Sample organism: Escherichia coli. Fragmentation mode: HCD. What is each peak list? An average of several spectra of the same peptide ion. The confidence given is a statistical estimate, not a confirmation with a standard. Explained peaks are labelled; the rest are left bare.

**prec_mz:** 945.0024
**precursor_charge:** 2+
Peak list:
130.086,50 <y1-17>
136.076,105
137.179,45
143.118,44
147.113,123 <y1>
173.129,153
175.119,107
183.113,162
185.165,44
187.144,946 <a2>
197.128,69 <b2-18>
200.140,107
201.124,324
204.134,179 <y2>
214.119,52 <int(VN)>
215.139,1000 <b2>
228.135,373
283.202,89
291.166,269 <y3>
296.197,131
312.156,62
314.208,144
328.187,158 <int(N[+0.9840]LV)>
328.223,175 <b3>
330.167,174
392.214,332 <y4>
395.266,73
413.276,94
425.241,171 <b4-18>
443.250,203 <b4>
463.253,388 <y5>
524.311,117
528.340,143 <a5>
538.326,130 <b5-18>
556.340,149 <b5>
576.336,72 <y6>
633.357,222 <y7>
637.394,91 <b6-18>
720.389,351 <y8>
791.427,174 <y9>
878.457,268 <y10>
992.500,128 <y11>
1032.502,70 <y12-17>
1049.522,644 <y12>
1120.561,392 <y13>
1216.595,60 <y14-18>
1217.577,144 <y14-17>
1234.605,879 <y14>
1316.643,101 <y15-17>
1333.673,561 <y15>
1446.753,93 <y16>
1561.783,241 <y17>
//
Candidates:
1) TILN[+0.9840]LVNAGNSASGLATSGK (99%)
Chemical formula: C79H137N23O30
Calculated mass: 1887.9902 Da
Explained intensity: 79%
From protein: Antigen 43 (flu, P39180)
Position in protein: 638-657
Protein's organism: Escherichia coli